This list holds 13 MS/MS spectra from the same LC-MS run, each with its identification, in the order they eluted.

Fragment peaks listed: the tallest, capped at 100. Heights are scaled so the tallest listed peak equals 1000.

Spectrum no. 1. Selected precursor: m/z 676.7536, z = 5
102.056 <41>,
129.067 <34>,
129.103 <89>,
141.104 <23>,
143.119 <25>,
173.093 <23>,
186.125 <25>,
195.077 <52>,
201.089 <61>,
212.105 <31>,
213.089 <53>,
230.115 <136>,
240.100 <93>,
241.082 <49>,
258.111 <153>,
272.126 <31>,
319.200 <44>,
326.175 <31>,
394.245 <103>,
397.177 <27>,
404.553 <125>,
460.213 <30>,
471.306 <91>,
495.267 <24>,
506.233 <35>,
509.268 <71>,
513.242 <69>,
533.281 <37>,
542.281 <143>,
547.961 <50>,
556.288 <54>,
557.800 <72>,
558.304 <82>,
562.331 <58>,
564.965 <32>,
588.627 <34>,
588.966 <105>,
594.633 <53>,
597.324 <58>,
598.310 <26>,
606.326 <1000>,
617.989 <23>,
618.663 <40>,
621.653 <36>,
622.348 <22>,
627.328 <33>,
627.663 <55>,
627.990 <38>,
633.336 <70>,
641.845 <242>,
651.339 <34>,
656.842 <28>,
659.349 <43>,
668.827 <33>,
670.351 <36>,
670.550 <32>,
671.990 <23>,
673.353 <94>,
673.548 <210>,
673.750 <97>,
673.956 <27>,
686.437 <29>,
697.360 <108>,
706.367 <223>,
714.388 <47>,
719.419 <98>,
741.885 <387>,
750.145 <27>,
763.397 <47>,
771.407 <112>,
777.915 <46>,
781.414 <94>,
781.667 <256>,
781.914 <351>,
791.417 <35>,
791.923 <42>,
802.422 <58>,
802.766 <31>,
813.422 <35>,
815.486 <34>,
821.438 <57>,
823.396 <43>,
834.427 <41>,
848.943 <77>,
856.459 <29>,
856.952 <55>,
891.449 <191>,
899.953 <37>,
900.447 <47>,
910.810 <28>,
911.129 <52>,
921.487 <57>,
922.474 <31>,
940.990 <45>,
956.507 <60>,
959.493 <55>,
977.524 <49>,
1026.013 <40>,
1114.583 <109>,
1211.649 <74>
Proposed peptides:
1. QEPPAKPVEPEKPDAANVAEAPPSDESKPARK, very likely, 90%
Ions assigned:
- E immonium, 102.056
- y1-18, 129.103
- int AE-28, 173.093
- int AE, 201.089
- int PD, 213.089
- a2, 230.115
- b2-18, 240.100
- b2-17, 241.082
- b2, 258.111
- int AEA, 272.126
- b6^2, 326.175
- int PPAK, 394.245
- int PPSD, 397.177
- y11^3, 404.553
- y4, 471.306
- b5-17, 506.233
- y9^2, 509.268
- y10^2, 557.800
- y10^2+i, 558.304
- y11-18^2, 597.324
- y11^2, 606.326
- b18^3, 633.336
- y12^2, 641.845
- b6, 651.339
- b12-18^2, 656.842
- prec-17^5, 673.353
- prec-17^5+i, 673.548
- prec-17^5+2i, 673.750
- prec-17^5+3i, 673.956
- y6, 686.437
- y13-18^2, 697.360
- y13^2, 706.367
- b13^2, 714.388
- y14^2, 741.885
- b14-17^2, 763.397
- y15^2, 791.417
- y15^2+i, 791.923
- y7, 815.486
- b16-17^2, 834.427
- b17-17^2, 891.449
- b17^2, 899.953
- b17^2+i, 900.447
- b18-17^2, 940.990
- b9-17, 959.493
- y10, 1114.583
- y11, 1211.649

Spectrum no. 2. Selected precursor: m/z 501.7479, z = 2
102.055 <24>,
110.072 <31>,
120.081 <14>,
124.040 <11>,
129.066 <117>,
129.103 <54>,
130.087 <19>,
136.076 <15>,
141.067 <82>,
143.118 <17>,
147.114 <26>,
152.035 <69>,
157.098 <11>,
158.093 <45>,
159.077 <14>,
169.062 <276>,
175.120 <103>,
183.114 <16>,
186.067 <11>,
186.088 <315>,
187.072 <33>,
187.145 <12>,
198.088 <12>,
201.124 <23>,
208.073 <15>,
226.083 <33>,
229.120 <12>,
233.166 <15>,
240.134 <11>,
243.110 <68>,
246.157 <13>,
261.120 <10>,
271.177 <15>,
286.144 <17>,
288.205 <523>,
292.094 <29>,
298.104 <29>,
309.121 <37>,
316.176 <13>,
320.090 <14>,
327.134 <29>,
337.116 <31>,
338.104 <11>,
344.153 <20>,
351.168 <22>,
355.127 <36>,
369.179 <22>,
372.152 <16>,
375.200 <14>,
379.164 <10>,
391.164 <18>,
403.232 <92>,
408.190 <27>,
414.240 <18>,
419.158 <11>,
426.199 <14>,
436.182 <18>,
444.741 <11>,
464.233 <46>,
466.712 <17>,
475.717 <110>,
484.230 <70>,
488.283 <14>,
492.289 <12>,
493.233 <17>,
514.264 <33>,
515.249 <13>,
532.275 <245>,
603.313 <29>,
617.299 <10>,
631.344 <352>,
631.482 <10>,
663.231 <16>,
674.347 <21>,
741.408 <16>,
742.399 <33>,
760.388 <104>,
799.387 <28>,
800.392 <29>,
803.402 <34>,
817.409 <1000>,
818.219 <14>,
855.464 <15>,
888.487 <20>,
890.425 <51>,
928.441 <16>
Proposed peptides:
1. GQGEVEDLR, near certain, 99%
Ions assigned:
- E immonium, 102.055
- a2, 158.093
- int GE-28, 159.077
- b2-17, 169.062
- y1, 175.120
- b2, 186.088
- int GE, 187.072
- int EV-28, 201.124
- b3-17, 226.083
- int EV, 229.120
- b3, 243.110
- y2-17, 271.177
- int GEV, 286.144
- y2, 288.205
- y5^2, 316.176
- b4-17, 355.127
- b4, 372.152
- y3, 403.232
- y8-18^2, 464.233
- prec-17^2, 493.233
- y4-18, 514.264
- y4-17, 515.249
- y4, 532.275
- y5, 631.344
- y6, 760.388
- y7, 817.409
- y8-17, 928.441

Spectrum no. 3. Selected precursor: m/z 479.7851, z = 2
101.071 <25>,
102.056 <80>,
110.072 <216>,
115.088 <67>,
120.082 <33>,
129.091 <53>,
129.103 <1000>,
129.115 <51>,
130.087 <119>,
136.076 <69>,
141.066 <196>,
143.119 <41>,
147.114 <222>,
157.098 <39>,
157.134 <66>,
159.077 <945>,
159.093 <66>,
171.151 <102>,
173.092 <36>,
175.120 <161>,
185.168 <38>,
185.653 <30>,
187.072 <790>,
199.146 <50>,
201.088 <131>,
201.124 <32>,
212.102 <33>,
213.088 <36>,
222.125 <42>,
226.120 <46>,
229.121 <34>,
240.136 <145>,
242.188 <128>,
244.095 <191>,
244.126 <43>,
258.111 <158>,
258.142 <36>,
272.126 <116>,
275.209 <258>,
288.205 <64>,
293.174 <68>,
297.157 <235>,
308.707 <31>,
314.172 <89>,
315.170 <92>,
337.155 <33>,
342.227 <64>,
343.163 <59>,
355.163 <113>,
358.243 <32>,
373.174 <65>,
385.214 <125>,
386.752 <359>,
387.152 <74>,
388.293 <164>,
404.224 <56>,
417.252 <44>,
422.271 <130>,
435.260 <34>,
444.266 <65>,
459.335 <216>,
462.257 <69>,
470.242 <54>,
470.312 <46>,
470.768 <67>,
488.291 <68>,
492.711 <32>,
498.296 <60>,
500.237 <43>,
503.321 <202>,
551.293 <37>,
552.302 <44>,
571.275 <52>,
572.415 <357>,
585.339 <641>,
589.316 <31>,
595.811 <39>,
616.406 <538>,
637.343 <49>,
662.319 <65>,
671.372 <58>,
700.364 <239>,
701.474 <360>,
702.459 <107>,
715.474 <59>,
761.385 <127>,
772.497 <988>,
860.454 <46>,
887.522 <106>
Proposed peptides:
1. ADGVIDLKK, near certain, 99%
Ions assigned:
- y1-18, 129.103
- y1-17, 130.087
- y1, 147.114
- int GV, 157.098
- a2, 159.077
- b2, 187.072
- int ID-28, 201.124
- int ID, 229.121
- int LK, 242.188
- b3, 244.095
- int DGV, 272.126
- y2, 275.209
- y5^2, 308.707
- a4, 315.170
- b4, 343.163
- y6^2, 358.243
- y7^2, 386.752
- y3, 388.293
- y8-18^2, 435.260
- y8^2, 444.266
- y4, 503.321
- b6, 571.275
- y5, 616.406
- y6, 715.474
- y7, 772.497
- y8, 887.522

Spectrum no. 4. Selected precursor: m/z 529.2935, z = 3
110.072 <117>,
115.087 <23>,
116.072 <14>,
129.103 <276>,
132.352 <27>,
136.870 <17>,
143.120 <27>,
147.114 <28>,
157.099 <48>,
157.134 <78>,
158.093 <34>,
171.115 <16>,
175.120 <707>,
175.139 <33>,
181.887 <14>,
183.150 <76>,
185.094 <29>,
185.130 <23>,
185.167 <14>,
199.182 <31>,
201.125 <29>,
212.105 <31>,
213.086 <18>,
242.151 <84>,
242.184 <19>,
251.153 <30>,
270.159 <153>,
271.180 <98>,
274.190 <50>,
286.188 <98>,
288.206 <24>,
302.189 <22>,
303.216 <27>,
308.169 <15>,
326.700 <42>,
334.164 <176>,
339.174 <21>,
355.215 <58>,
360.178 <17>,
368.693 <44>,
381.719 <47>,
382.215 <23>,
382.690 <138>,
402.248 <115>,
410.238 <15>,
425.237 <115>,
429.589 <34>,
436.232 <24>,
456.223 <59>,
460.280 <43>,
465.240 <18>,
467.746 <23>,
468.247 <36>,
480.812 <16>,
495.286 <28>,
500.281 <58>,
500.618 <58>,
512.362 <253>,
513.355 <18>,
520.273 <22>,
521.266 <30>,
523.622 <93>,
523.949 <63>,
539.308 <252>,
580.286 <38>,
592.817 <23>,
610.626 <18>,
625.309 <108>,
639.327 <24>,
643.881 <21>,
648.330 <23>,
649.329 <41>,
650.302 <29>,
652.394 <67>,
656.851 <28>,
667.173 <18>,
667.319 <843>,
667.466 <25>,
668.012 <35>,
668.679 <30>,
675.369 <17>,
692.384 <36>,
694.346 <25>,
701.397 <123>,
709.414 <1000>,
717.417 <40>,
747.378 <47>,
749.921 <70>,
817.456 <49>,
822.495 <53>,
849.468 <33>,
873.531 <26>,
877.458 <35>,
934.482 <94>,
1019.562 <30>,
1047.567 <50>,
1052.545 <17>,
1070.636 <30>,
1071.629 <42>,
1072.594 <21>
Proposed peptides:
1. SPDRPNPIGLHQVR, near certain, 99%
Ions assigned:
- H immonium, 110.072
- int IG-28, 143.120
- a2, 157.099
- y1-17, 158.093
- int IG, 171.115
- y1, 175.120
- b2, 185.094
- int PN, 212.105
- int LH, 251.153
- y4^2, 270.159
- y2, 274.190
- y5^2, 326.700
- b6^2, 334.164
- y6^2, 355.215
- b7^2, 382.690
- y3, 402.248
- y11^3, 429.589
- int GLHQ, 436.232
- b4, 456.223
- y8^2, 460.280
- b9^2, 467.746
- y13^3, 500.281
- y13^3+i, 500.618
- prec-17^3, 523.622
- y4, 539.308
- int PDRPN, 580.286
- b11^2, 592.817
- a6, 639.327
- y11^2, 643.881
- b12-17^2, 648.330
- b6-17, 650.302
- y5, 652.394
- b12^2, 656.851
- b6, 667.319
- y6-17, 692.384
- y12^2, 701.397
- y6, 709.414
- y13^2, 749.921
- y7, 822.495
- a8, 849.468
- b8, 877.458
- b9, 934.482
- b10, 1047.567

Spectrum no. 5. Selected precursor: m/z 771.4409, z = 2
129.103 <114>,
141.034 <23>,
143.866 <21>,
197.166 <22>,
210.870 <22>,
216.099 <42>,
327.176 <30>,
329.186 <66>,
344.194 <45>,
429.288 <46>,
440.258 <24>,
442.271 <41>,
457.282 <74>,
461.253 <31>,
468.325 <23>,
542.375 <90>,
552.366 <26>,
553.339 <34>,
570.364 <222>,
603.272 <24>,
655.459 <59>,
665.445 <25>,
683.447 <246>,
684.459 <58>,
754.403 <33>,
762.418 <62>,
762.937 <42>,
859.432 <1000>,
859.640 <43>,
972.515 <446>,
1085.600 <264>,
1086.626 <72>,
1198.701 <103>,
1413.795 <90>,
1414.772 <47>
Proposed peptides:
1. KSQLIIPATEASAGR, very likely, 90%
Ions assigned:
- int SQ, 216.099
- int SQL, 329.186
- b3, 344.194
- a4, 429.288
- b4-17, 440.258
- int SQLI, 442.271
- b4, 457.282
- y5, 461.253
- b5-17, 553.339
- b5, 570.364
- b6-18, 665.445
- b6, 683.447
- prec-17^2, 762.937
- y9, 859.432
- y10, 972.515
- y11, 1085.600
- y12, 1198.701
- y14, 1413.795

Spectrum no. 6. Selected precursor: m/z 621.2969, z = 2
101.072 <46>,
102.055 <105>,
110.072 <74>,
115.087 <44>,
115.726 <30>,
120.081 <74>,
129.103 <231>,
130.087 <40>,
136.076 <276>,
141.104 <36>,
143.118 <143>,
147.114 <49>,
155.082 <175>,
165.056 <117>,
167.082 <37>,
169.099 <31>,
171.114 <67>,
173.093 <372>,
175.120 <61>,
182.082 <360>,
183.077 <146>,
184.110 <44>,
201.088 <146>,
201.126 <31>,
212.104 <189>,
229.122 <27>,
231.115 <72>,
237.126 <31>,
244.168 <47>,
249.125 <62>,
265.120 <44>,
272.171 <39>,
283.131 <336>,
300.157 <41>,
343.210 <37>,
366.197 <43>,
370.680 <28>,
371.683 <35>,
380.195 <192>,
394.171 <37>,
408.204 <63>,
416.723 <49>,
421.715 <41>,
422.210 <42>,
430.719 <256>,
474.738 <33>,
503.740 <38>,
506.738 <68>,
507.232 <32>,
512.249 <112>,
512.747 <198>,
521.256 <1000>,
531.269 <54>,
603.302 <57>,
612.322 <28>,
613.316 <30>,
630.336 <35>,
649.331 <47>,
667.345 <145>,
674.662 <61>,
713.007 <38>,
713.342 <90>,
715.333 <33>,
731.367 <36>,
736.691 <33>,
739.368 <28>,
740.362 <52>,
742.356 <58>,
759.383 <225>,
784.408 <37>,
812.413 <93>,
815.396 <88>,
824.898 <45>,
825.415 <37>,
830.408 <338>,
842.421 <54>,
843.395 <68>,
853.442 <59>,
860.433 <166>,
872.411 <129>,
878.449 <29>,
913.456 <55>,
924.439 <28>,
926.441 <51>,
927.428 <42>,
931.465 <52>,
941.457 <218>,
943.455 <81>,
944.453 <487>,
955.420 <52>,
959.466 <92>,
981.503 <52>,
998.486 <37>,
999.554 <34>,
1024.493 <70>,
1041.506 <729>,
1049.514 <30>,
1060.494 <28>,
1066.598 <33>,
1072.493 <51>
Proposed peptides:
1. EAPNYRVETY, near certain, 99%
Ions assigned:
- a1, 102.055
- Y immonium, 136.076
- int AP-28, 141.104
- int AP, 169.099
- a2, 173.093
- y1, 182.082
- b2-18, 183.077
- int PN-28, 184.110
- b2, 201.088
- int VE-28, 201.126
- int PN, 212.104
- int VE, 229.122
- y2-18, 265.120
- y2, 283.131
- b4-18, 394.171
- y8-18^2, 512.249
- y8-17^2, 512.747
- y8^2, 521.256
- int PNYR, 531.269
- int PNYRV, 630.336
- y5-18, 649.331
- y5, 667.345
- b6-18, 713.342
- int PNYRVE, 759.383
- b7-18, 812.413
- y7-18, 926.441
- y7-17, 927.428
- a8, 931.465
- b8-18, 941.457
- y7, 944.453
- b8, 959.466
- y8, 1041.506

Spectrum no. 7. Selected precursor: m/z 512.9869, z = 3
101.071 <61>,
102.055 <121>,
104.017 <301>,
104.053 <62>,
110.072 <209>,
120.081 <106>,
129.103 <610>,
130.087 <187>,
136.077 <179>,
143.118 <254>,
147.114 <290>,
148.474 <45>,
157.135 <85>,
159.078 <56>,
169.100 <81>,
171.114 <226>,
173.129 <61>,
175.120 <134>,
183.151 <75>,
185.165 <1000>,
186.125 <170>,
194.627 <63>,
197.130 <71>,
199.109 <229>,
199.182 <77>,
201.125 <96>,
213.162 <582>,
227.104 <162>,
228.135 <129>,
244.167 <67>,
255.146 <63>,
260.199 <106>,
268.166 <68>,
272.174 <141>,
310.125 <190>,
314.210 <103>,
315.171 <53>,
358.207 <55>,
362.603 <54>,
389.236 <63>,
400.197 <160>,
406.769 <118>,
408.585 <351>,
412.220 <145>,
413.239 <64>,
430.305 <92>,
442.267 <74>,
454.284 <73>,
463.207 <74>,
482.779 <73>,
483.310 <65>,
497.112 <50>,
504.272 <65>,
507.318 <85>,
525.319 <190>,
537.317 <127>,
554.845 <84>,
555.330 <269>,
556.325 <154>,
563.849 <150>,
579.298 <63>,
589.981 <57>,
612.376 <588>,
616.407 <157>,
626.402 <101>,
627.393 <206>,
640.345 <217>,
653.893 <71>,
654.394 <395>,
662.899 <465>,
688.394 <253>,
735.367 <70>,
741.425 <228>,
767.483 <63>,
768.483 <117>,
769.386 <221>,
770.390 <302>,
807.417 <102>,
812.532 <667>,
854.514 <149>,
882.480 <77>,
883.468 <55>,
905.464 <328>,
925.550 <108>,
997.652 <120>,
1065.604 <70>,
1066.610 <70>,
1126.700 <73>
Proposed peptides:
1. LVTPEGKPVSVVALK, near certain, 99%
Ions assigned:
- E immonium, 102.055
- y1-18, 129.103
- y1-17, 130.087
- y1, 147.114
- a2, 185.165
- b2, 213.162
- y2, 260.199
- b3, 314.210
- int EGK, 315.171
- y8^2, 406.769
- y12^3, 408.585
- int PEGK, 412.220
- y4, 430.305
- y13^3, 442.267
- prec-17^3, 507.318
- y11-18^2, 554.845
- y11-17^2, 555.330
- y11^2, 563.849
- y12^2, 612.376
- y6, 616.407
- y13-18^2, 653.893
- y13-17^2, 654.394
- y13^2, 662.899
- y8, 812.532
- y10, 997.652
- y11, 1126.700

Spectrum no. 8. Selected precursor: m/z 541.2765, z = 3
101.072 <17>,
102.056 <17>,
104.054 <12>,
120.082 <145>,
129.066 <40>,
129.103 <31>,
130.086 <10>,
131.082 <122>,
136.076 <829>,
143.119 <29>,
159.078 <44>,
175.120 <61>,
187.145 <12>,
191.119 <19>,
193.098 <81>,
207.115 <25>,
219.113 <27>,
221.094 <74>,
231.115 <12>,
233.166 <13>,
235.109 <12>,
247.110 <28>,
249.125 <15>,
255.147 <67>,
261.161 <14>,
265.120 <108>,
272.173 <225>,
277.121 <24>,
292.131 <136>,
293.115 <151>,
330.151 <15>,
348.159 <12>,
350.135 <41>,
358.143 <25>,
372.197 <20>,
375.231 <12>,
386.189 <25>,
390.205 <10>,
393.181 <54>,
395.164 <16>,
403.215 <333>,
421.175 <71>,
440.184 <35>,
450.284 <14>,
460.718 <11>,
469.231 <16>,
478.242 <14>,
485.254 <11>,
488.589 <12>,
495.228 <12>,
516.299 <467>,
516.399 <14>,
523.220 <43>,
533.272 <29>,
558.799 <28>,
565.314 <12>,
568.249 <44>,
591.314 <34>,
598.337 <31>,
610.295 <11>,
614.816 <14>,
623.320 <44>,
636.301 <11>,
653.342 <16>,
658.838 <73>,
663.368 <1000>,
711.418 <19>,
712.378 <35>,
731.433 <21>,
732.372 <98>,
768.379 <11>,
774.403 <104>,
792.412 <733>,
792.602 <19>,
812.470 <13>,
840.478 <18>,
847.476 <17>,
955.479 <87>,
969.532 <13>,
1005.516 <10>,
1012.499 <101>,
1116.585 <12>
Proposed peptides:
1. SAFAEFEKFDRFK, very likely, 90%
Ions assigned:
- E immonium, 102.056
- F immonium, 120.082
- y1-18, 129.103
- y1-17, 130.086
- a2, 131.082
- b2, 159.078
- y3, 450.284
- y7^2, 485.254
- y8^2, 558.799
- y4, 565.314
- y9^2, 623.320
- y10^2, 658.838
- y5, 712.378
- y11^2, 732.372
- y6, 840.478
- y7, 969.532
- y8, 1116.585
Likely interfering peptide: AGYEFIMPR (2+, m/z 542.27): b2 129.066, y1 175.120, y2 272.173, b3 292.131, y3 403.215, b4 421.175, y4 516.299, y5 663.368, y6 792.412, y7 955.479, y8 1012.499

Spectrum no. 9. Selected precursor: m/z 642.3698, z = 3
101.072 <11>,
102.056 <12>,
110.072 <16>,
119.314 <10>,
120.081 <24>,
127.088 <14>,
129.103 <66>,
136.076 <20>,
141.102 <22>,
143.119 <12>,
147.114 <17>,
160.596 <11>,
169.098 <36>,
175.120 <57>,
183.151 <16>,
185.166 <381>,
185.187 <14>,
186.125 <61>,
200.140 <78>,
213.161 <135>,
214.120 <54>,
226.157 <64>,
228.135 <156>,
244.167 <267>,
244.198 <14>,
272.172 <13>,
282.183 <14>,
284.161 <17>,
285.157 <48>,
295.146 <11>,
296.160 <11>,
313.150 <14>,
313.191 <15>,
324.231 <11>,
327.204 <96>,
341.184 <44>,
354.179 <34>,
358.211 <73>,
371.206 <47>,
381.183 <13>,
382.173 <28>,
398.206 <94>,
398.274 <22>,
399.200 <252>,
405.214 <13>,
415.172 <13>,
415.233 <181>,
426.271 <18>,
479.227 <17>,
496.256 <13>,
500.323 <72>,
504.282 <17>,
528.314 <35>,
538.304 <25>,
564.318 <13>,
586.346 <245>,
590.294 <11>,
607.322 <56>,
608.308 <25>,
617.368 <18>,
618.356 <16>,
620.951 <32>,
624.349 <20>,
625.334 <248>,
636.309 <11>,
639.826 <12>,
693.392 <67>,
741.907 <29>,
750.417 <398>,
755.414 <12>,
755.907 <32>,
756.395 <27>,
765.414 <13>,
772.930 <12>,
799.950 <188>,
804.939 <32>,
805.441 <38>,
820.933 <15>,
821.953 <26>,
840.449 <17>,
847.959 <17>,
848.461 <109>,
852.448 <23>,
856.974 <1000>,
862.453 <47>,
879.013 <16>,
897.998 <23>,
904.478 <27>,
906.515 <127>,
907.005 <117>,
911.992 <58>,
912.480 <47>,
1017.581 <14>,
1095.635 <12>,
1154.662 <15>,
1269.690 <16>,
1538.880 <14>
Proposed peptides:
1. LVNVNVDGDRLLLVTER, near certain, 99%
Ions assigned:
- E immonium, 102.056
- y1, 175.120
- a2, 185.166
- int VN-28, 186.125
- b2, 213.161
- int VN, 214.120
- int VNV, 313.191
- b3, 327.204
- y3, 405.214
- b4, 426.271
- y8^2, 500.323
- y4, 504.282
- y10^2, 586.346
- y5, 617.368
- y12^2, 693.392
- y13-17^2, 741.907
- y13^2, 750.417
- y14^2, 799.950
- y15-18^2, 847.959
- y15-17^2, 848.461
- y15^2, 856.974
- y16-17^2, 897.998
- y16^2, 906.515
- y10-17, 1154.662
- y11-17, 1269.690

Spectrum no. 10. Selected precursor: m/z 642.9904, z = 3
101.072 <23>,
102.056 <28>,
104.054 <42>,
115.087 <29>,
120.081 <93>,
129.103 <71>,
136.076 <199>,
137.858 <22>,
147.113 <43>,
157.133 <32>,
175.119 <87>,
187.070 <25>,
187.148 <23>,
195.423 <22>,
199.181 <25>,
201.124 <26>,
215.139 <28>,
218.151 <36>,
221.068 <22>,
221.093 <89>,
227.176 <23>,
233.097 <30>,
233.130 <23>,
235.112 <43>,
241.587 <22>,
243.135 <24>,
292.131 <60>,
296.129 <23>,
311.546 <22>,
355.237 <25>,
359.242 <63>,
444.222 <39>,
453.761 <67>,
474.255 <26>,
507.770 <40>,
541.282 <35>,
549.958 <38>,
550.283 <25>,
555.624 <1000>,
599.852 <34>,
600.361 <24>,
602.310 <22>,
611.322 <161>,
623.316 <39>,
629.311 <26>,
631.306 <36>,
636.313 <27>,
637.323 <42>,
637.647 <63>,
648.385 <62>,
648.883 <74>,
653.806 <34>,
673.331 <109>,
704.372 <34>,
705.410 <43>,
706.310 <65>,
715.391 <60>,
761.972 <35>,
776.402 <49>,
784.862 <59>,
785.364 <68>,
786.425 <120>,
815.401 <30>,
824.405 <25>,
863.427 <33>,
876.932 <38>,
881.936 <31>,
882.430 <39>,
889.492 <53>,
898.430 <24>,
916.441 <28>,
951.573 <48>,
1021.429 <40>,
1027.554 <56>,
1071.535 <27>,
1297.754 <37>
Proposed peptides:
1. FDTRADWEIYRDLAR, very likely, 90%
Ions assigned:
- E immonium, 102.056
- F immonium, 120.081
- Y immonium, 136.076
- y1, 175.119
- a2, 235.112
- y3, 359.242
- int DTRA, 444.222
- y7^2, 453.761
- y13^3, 555.624
- y9-18^2, 602.310
- y9^2, 611.322
- prec-17^3, 637.323
- b6, 706.310
- y6-17, 776.402
- b12^2, 784.862
- b12^2+i, 785.364
- y13-17^2, 824.405
- b14^2, 876.932
- y14-17^2, 881.936
- y7-17, 889.492
- b8, 1021.429

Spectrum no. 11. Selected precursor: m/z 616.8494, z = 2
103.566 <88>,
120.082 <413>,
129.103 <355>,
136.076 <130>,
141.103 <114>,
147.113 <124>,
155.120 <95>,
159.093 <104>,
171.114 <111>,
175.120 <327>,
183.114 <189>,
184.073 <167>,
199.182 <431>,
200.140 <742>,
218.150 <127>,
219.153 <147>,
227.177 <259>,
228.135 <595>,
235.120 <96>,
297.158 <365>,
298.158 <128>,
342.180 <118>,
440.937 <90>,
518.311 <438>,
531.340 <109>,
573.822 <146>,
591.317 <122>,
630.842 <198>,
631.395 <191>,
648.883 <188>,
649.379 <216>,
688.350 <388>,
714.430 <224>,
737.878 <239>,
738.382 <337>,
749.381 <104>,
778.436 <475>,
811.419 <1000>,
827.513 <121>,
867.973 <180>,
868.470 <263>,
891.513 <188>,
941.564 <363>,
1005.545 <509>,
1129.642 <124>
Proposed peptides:
1. NLNIM(ox)LPFVR, near certain, 99%
Ions assigned:
- F immonium, 120.082
- y1, 175.120
- a2, 200.140
- b2, 228.135
- b3, 342.180
- y4, 518.311
- y5, 631.395
- y6-64, 714.430
- y6, 778.436
- y7-64, 827.513
- y7, 891.513
- y8-64, 941.564

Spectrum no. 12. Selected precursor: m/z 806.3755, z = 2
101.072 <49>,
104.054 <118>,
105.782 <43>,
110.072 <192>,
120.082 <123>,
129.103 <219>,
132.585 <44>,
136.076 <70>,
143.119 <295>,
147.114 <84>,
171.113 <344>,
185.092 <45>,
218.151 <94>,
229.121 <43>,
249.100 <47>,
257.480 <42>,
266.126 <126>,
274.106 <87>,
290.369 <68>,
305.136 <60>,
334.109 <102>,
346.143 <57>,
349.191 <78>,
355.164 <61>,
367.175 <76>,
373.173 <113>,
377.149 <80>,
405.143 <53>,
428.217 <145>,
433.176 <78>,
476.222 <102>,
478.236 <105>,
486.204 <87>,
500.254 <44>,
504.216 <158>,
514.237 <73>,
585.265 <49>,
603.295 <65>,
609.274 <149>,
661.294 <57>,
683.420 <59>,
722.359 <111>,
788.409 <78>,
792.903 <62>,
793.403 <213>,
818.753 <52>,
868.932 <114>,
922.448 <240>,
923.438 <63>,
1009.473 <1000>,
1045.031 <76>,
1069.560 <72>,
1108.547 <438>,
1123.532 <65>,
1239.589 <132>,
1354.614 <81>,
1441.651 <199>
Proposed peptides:
1. VASDMVSEALMEMAK, near certain, 99%
Ions assigned:
- M immonium, 104.054
- y1-18, 129.103
- a2, 143.119
- y1, 147.114
- b2, 171.113
- y2, 218.151
- int ASD, 274.106
- int SDM, 334.109
- int DMV, 346.143
- y3, 349.191
- b4-18, 355.164
- b4, 373.173
- int ASDM, 405.143
- int SDMV, 433.176
- a5, 476.222
- y4, 478.236
- b5-18, 486.204
- b5, 504.216
- b6-18, 585.265
- b6, 603.295
- y5, 609.274
- y6, 722.359
- y7, 793.403
- y8, 922.448
- y9, 1009.473
- y10, 1108.547
- y11, 1239.589
- y12, 1354.614
- y13, 1441.651

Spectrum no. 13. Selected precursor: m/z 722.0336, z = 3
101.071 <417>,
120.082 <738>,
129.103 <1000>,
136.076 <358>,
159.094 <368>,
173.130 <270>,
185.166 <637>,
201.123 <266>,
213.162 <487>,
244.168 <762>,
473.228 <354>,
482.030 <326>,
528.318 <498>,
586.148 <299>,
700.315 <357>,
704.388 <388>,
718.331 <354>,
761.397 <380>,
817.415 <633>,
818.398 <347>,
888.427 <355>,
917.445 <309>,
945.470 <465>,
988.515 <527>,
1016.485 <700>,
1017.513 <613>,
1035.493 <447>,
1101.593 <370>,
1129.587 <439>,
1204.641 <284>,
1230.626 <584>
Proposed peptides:
1. EFRPGMVQAIFDNMAAAAPK, very likely, 90%
Ions assigned:
- Q immonium, 101.071
- F immonium, 120.082
- y1-18, 129.103
- y2, 244.168
- b8^2, 473.228
- y6, 528.318
- b6-18, 700.315
- b6, 718.331
- b7, 817.415
- y9, 888.427
- b8, 945.470
- b9, 1016.485
- y10, 1035.493
- a10, 1101.593
- b10, 1129.587

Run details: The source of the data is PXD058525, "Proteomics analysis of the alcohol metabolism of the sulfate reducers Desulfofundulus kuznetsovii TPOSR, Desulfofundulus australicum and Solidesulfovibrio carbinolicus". Recorded for this sample: material: cells; genotype: wild type; treatment: electron donor: methanol; dose: 20 mM; medium: sulfate basal medium with cobalt and vitamin B12; time: mid-exponential phase. The digest was prepared with trypsin. Instrument: Orbitrap Exploris 480; fragmentation: HCD.